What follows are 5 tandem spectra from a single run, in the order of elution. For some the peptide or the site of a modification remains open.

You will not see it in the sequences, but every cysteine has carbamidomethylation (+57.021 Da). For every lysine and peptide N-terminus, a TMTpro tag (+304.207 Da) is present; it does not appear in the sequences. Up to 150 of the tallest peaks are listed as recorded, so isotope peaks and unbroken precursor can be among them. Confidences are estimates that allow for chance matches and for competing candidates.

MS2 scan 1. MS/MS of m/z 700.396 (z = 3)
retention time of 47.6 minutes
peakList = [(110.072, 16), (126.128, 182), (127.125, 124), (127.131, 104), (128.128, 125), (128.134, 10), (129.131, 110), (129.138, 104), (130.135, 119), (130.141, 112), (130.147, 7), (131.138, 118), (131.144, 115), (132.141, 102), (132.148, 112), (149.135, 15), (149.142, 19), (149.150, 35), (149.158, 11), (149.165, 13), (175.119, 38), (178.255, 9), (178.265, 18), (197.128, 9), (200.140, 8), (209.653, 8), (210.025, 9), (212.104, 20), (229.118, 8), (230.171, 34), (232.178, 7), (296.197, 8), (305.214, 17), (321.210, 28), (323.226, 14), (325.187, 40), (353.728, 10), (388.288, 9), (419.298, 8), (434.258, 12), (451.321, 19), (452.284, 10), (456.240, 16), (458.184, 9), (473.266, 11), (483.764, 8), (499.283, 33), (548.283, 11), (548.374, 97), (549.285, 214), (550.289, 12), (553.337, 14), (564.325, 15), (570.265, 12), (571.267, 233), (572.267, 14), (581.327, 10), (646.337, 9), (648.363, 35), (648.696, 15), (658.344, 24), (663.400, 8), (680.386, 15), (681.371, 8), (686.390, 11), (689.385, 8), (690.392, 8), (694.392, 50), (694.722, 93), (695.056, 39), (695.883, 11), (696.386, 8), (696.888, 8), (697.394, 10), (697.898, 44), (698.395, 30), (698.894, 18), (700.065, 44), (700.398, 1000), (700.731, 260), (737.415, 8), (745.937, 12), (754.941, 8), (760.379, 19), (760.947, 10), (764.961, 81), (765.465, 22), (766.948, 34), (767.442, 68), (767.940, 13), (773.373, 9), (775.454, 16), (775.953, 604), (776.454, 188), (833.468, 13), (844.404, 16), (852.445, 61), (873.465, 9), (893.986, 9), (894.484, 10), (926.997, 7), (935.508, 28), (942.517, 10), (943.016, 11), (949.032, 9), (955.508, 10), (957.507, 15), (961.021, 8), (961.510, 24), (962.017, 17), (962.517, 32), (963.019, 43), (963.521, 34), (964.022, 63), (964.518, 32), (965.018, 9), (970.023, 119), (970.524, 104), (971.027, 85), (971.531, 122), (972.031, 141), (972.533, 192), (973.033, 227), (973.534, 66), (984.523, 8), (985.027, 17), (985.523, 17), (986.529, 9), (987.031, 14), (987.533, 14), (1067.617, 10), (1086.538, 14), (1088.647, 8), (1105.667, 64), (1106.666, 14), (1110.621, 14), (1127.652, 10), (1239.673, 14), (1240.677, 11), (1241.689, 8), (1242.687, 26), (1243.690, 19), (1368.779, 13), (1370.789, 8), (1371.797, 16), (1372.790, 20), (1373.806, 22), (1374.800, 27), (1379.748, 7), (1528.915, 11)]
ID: none found

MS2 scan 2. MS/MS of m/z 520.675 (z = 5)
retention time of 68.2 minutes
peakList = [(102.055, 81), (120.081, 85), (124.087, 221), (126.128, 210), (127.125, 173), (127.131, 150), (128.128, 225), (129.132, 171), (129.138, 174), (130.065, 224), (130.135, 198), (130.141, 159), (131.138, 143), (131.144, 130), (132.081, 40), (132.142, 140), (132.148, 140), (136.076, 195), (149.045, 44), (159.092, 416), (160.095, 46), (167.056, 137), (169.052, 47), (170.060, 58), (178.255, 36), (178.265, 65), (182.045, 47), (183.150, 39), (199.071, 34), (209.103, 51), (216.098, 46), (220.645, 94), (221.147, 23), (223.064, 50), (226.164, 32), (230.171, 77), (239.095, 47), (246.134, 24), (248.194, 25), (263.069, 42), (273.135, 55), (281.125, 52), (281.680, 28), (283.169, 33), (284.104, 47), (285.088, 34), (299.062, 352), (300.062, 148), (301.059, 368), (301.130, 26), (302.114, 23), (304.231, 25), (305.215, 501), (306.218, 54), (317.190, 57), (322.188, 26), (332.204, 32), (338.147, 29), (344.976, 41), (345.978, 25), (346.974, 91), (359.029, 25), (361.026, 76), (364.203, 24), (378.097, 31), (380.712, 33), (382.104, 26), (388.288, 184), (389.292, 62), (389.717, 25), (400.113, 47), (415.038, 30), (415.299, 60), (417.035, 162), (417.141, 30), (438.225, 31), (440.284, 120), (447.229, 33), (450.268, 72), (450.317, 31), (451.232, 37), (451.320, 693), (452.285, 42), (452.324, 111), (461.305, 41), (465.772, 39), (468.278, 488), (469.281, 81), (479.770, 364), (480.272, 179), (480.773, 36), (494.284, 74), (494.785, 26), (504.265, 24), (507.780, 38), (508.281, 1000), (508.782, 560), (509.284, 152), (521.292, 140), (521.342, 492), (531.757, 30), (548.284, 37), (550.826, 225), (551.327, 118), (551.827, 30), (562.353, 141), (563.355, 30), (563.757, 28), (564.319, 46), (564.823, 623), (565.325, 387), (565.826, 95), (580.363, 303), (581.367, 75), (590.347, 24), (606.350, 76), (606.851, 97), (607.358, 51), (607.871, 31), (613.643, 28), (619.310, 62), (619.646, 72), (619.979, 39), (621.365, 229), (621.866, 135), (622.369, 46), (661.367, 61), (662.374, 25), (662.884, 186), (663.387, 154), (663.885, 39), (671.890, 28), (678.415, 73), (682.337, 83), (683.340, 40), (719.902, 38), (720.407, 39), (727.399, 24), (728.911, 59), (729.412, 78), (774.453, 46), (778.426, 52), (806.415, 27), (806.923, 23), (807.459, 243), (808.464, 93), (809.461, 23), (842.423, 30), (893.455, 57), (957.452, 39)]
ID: YPIE(me)HGIITNWDDM(ox)EK
Posterior probability: 0.30
Lower-ranked matches: none of these (prob. 0.70)
Explained peaks: 451.320 (y1) | 226.164 (y1^2+) | 580.363 (y2) | 727.399 (y3) | 364.203 (y3^2+) | 842.423 (y4) | 957.452 (y5) | 468.278 (b1) | 678.415 (b3) | 479.770 (b5^2+) | 508.281 (b6^2+) | 564.823 (b7^2+) | 621.365 (b8^2+) | 671.890 (b9^2+) | 728.911 (b10^2+) | 562.353 (y2-H2O) | 281.680 (y2-H2O^2+) | 332.204 (y3-CH4SO^2+) | 778.426 (y4-CH4SO) | 893.455 (y5-CH4SO) | 563.757 (y6-NH3^2+) | 662.884 (b9-H2O^2+) | 719.902 (b10-H2O^2+) | 440.284 (a1) | 216.098 (int(TN)) | 263.069 (int(DM(ox))) | 273.135 (int(NW-CO)) | 281.125 (int(E(me)H)) | 301.130 (int(NW)) | 302.114 (int(WD)) | 338.147 (int(E(me)HG)) | 378.097 (int(DDM(ox))) | 417.141 (int(WDD)) | 451.232 (int(IE(me)HG)) | 548.284 (int(PIE(me)HG)) | 661.367 (int(PIE(me)HGI)) | 102.055 (imm(E)) | 136.076 (imm(Y)) | 159.092 (imm(W)) | 305.215 (intact tag) | 126.128 (reporter) | 127.125 (reporter) | 127.131 (reporter) | 128.128 (reporter) | 129.132 (reporter) | 129.138 (reporter) | 130.135 (reporter) | 130.141 (reporter) | 131.138 (reporter) | 131.144 (reporter) | 132.142 (reporter) | 132.148 (reporter) | 160.095 (imm(W) isotope) | 306.218 (intact tag isotope) | 452.324 (y1 isotope) | 469.281 (b1 isotope) | 480.272 (b5^2+ isotope) | 480.773 (b5^2+ 2nd isotope) | 508.782 (b6^2+ isotope) | 509.284 (b6^2+ 2nd isotope) | 563.355 (y2-H2O isotope) | 565.325 (b7^2+ isotope) | 565.826 (b7^2+ 2nd isotope) | 581.367 (y2 isotope) | 621.866 (b8^2+ isotope) | 622.369 (b8^2+ 2nd isotope) | 662.374 (int(PIE(me)HGI) isotope) | 663.387 (b9-H2O^2+ isotope) | 663.885 (b9-H2O^2+ 2nd isotope) | 720.407 (b10-H2O^2+ isotope) | 729.412 (b10^2+ isotope)

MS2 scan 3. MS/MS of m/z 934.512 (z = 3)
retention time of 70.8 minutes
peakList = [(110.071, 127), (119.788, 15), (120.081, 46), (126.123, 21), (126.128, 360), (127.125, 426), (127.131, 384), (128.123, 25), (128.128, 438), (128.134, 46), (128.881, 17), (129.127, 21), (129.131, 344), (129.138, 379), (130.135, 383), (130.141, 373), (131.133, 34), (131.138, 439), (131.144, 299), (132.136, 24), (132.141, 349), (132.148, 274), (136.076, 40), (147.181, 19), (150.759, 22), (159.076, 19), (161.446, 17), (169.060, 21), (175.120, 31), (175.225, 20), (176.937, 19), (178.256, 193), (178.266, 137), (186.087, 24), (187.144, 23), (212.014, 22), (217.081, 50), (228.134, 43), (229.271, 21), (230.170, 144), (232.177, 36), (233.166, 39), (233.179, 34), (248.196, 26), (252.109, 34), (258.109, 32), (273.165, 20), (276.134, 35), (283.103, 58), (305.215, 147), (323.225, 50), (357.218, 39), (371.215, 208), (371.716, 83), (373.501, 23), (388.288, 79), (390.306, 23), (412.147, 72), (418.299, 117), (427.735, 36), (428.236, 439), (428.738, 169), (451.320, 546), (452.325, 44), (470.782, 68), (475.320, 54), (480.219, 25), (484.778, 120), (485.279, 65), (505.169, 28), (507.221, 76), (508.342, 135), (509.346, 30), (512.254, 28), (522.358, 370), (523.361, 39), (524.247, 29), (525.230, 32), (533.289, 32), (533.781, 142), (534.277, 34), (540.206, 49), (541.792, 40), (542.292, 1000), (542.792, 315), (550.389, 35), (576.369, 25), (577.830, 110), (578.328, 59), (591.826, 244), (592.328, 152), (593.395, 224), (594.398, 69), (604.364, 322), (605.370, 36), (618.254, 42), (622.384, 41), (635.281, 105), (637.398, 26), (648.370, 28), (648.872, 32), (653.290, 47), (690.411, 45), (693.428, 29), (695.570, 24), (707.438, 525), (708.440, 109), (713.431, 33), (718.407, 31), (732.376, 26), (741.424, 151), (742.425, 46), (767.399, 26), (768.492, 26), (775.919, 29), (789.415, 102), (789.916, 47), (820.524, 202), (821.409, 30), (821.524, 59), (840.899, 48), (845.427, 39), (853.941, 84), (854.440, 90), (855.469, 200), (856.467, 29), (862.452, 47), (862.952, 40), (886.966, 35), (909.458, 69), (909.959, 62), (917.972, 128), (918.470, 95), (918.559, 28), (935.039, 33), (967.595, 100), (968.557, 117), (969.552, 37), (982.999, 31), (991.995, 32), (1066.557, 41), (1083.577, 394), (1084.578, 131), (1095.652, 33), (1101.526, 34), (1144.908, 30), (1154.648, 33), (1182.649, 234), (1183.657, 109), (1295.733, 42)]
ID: LGEHNIDVLE(-h2o)GNEQFINAAK
Posterior probability: 0.80
Lower-ranked matches: LGEHNIDVLEGNE(-h2o)QFINAAK (prob. 0.05); none of these (prob. 0.15)
Same sequence; the site is what is uncertain.
From protein: Trypsin (P00761)
Explained peaks (first sequence): 451.320 (y1) | 522.358 (y2) | 593.395 (y3) | 707.438 (y4) | 820.524 (y5) | 967.595 (y6) | 1095.652 (y7) | 418.299 (b1) | 475.320 (b2) | 604.364 (b3) | 741.424 (b4) | 371.215 (b4^2+) | 855.469 (b5) | 428.236 (b5^2+) | 968.557 (b6) | 484.778 (b6^2+) | 1083.577 (b7) | 542.292 (b7^2+) | 1182.649 (b8) | 591.826 (b8^2+) | 1295.733 (b9) | 648.370 (b9^2+) | 789.415 (b12^2+) | 853.941 (b13^2+) | 917.972 (b14^2+) | 690.411 (y4-NH3) | 1066.557 (b7-NH3) | 533.289 (b7-H2O^2+) | 533.781 (b7-NH3^2+) | 845.427 (b13-NH3^2+) | 909.458 (b14-NH3^2+) | 982.999 (b15-NH3^2+) | 390.306 (a1) | 576.369 (a3) | 713.431 (a4) | 1154.648 (a8) | 169.060 (int(E(-h2o)G)) | 186.087 (int(NA)) | 228.134 (int(NI)) | 252.109 (int(HN)) | 258.109 (int(EQ)) | 276.134 (int(QF)) | 283.103 (int(E(-h2o)GN)) | 412.147 (int(E(-h2o)GNE)) | 480.219 (int(HNID)) | 110.071 (imm(H)) | 120.081 (imm(F)) | 305.215 (intact tag) | 126.123 (reporter) | 126.128 (reporter) | 127.125 (reporter) | 127.131 (reporter) | 128.123 (reporter) | 128.128 (reporter) | 128.134 (reporter) | 129.127 (reporter) | 129.131 (reporter) | 129.138 (reporter) | 130.135 (reporter) | 130.141 (reporter) | 131.133 (reporter) | 131.138 (reporter) | 131.144 (reporter) | 132.136 (reporter) | 132.141 (reporter) | 132.148 (reporter) | 371.716 (b4^2+ isotope) | 428.738 (b5^2+ isotope) | 452.325 (y1 isotope) | 485.279 (b6^2+ isotope) | 523.361 (y2 isotope) | 542.792 (b7^2+ isotope) | 592.328 (b8^2+ isotope) | 594.398 (y3 isotope) | 605.370 (b3 isotope) | 648.872 (b9^2+ isotope) | 708.440 (y4 isotope) | 742.425 (b4 isotope) | 789.916 (b12^2+ isotope) | 821.524 (y5 isotope) | 854.440 (b13^2+ isotope) | 856.467 (b5 isotope) | 909.959 (b14-NH3^2+ isotope) | 918.470 (b14^2+ isotope) | 969.552 (b6 isotope) | 1084.578 (b7 isotope) | 1183.657 (b8 isotope)

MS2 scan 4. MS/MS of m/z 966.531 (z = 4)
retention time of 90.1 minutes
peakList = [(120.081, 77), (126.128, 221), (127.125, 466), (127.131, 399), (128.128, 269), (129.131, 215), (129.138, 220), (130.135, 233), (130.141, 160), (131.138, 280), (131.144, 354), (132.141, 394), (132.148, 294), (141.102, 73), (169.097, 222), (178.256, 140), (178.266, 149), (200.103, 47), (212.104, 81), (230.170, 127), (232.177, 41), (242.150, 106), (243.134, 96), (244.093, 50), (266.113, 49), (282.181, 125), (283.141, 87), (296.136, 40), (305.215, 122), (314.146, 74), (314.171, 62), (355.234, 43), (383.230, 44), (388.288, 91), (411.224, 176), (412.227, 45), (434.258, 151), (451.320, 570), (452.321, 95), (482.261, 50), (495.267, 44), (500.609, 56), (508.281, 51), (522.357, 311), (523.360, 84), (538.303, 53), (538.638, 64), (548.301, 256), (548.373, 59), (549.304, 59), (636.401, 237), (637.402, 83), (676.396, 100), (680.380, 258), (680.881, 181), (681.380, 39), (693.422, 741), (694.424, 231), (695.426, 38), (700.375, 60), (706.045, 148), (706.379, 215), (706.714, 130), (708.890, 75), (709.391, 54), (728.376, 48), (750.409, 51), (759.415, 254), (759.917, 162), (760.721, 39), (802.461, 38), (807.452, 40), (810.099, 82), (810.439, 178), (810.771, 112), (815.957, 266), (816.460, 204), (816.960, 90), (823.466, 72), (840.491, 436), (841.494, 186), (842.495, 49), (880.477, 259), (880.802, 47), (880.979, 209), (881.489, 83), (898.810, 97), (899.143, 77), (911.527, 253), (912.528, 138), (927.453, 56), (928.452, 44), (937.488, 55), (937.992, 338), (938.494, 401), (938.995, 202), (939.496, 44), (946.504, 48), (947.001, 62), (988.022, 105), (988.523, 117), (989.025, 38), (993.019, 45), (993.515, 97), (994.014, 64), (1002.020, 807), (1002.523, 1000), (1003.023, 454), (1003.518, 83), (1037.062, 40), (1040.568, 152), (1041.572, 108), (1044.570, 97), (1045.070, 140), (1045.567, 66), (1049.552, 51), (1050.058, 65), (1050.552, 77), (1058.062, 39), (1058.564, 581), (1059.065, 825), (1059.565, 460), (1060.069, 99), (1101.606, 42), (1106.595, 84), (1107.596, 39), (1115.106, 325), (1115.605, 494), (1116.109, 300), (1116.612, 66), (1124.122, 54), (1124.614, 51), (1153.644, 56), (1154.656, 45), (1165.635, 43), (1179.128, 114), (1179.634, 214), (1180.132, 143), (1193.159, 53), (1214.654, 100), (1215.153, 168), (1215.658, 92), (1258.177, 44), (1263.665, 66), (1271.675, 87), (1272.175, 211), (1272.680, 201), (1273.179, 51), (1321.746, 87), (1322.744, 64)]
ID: ENPNAN(-nh3)KGTLEDQIIQANPALEAFGNAK
Posterior probability: 0.40
Lower-ranked matches: ENPN(-nh3)ANKGTLEDQIIQANPALEAFGNAK (prob. 0.35); none of these (prob. 0.25)
Same sequence; the site is what is uncertain.
Explained peaks (first sequence): 451.320 (y1) | 522.357 (y2) | 636.401 (y3) | 693.422 (y4) | 840.491 (y5) | 911.527 (y6) | 1040.568 (y7) | 1321.746 (y10) | 434.258 (b1) | 548.301 (b2) | 927.453 (b6) | 680.380 (b7^2+) | 708.890 (b8^2+) | 759.415 (b9^2+) | 815.957 (b10^2+) | 880.477 (b11^2+) | 937.992 (b12^2+) | 1002.020 (b13^2+) | 1058.564 (b14^2+) | 1115.106 (b15^2+) | 1179.128 (b16^2+) | 1214.654 (b17^2+) | 1271.675 (b18^2+) | 676.396 (y4-NH3) | 823.466 (y5-NH3) | 1215.153 (y20-H2O^2+) | 700.375 (b8-NH3^2+) | 750.409 (b9-H2O^2+) | 993.019 (b13-H2O^2+) | 993.515 (b13-NH3^2+) | 1049.552 (b14-H2O^2+) | 1106.595 (b15-NH3^2+) | 141.102 (int(PA-CO)) | 169.097 (int(PA)) | 200.103 (int(QA)) | 212.104 (int(NP)) | 242.150 (int(QI)) | 243.134 (int(LE)) | 244.093 (int(DQ)) | 282.181 (int(PAL)) | 283.141 (int(PNA)) | 314.146 (int(QAN)) | 314.171 (int(ALE)) | 355.234 (int(QII)) | 411.224 (int(PALE)) | 482.261 (int(PALEA)) | 120.081 (imm(F)) | 305.215 (intact tag) | 126.128 (reporter) | 127.125 (reporter) | 127.131 (reporter) | 128.128 (reporter) | 129.131 (reporter) | 129.138 (reporter) | 130.135 (reporter) | 130.141 (reporter) | 131.138 (reporter) | 131.144 (reporter) | 132.141 (reporter) | 132.148 (reporter) | 412.227 (int(PALE) isotope) | 452.321 (y1 isotope) | 523.360 (y2 isotope) | 549.304 (b2 isotope) | 637.402 (y3 isotope) | 680.881 (b7^2+ isotope) | 681.380 (b7^2+ 2nd isotope) | 694.424 (y4 isotope) | 695.426 (y4 2nd isotope) | 709.391 (b8^2+ isotope) | 759.917 (b9^2+ isotope) | 816.460 (b10^2+ isotope) | 816.960 (b10^2+ 2nd isotope) | 841.494 (y5 isotope) | 842.495 (y5 2nd isotope) | 880.979 (b11^2+ isotope) | 912.528 (y6 isotope) | 928.452 (b6 isotope) | 938.494 (b12^2+ isotope) | 938.995 (b12^2+ 2nd isotope) | 939.496 (b12^2+ 3rd isotope) | 994.014 (b13-NH3^2+ isotope) | 1002.523 (b13^2+ isotope) | 1003.023 (b13^2+ 2nd isotope) | 1003.518 (b13^2+ 3rd isotope) | 1041.572 (y7 isotope) | 1050.058 (b14-H2O^2+ isotope) | 1050.552 (b14-H2O^2+ 2nd isotope) | 1059.065 (b14^2+ isotope) | 1059.565 (b14^2+ 2nd isotope) | 1060.069 (b14^2+ 3rd isotope) | 1115.605 (b15^2+ isotope) | 1116.109 (b15^2+ 2nd isotope) | 1116.612 (b15^2+ 3rd isotope) | 1179.634 (b16^2+ isotope) | 1180.132 (b16^2+ 2nd isotope) | 1215.658 (y20-H2O^2+ isotope) | 1272.175 (b18^2+ isotope) | 1272.680 (b18^2+ 2nd isotope) | 1273.179 (b18^2+ 3rd isotope) | 1322.744 (y10 isotope)

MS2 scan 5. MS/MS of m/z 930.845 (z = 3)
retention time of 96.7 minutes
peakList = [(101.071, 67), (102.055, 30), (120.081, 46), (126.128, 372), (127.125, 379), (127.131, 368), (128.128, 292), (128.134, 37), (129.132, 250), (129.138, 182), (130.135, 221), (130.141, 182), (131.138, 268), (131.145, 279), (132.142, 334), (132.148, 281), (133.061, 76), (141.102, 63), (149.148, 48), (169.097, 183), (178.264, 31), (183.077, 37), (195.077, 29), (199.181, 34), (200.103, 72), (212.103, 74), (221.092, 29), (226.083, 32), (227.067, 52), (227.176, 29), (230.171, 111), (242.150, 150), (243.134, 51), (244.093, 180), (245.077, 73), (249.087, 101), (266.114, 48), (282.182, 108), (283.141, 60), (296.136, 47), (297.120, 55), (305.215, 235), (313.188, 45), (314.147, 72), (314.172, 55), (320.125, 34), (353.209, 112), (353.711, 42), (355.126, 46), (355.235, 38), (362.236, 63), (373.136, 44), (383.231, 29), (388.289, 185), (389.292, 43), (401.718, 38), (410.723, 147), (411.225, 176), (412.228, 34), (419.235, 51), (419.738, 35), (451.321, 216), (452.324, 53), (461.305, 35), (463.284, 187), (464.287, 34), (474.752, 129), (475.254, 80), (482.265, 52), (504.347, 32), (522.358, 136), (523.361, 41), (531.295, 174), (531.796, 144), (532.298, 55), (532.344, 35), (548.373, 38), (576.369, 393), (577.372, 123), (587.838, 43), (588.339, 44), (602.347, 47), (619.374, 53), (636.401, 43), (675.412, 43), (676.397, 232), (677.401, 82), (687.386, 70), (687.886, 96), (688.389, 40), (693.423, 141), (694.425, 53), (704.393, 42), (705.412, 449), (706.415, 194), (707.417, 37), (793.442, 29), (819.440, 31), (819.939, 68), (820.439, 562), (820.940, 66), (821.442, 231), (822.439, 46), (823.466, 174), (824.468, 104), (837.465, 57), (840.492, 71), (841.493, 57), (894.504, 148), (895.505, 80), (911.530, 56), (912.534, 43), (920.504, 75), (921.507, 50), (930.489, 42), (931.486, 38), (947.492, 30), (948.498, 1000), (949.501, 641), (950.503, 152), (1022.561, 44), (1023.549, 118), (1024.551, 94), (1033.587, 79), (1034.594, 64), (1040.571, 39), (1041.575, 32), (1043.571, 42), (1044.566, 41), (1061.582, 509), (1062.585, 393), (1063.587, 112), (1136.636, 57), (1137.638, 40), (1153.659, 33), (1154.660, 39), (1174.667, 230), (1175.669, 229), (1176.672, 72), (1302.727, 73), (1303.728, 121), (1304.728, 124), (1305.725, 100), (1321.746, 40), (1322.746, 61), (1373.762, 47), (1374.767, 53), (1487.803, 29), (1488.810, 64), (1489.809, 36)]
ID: no confident match

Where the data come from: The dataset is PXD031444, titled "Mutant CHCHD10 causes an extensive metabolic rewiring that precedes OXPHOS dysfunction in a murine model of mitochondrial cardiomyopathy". Origin (species): Mus musculus. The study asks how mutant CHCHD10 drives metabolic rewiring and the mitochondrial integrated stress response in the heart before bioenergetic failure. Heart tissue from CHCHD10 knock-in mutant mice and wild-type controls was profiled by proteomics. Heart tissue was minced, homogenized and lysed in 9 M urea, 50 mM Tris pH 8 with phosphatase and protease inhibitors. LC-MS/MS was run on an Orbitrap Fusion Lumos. Sample details: material: heart. The peptides result from digestion with trypsin. The peptide ions were fragmented by HCD; the mass spectrometer was Orbitrap Fusion Lumos.